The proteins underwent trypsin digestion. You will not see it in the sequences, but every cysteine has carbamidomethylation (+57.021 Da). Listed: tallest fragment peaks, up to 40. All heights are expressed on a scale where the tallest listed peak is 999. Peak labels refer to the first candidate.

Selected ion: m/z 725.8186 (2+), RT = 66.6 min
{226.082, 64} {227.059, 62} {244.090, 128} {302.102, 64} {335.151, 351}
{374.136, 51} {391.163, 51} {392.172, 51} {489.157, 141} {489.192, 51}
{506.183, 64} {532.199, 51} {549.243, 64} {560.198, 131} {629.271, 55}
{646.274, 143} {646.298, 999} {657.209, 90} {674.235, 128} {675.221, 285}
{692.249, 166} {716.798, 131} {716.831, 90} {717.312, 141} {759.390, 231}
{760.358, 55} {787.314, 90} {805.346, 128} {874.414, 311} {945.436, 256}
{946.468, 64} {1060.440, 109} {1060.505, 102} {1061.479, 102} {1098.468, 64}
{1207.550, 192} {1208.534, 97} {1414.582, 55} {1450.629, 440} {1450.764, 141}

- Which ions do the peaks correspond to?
  335.15 (y2); 549.24 (y4); 646.30 (y5); 759.39 (y6); 874.41 (y7); 945.44 (y8); 1207.55 (y10); 244.09 (b2); 391.16 (b3); 506.18 (b4); 692.25 (b6); 805.35 (b7); 629.27 (y5-NH3); 226.08 (b2-H2O); 374.14 (b3-NH3); 489.16 (b4-NH3); 560.20 (b5-NH3); 674.24 (b6-H2O); 675.22 (b6-NH3); 787.31 (b7-H2O); 1098.47 (b10-H2O); 716.80 (p-H2O++); 717.31 (p-NH3++); 1450.63 (p)

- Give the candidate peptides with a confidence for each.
  QDFDADIPVDCR (0.99)

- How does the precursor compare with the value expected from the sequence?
  Error in ppm: +2.2 (calculated m/z 725.8170).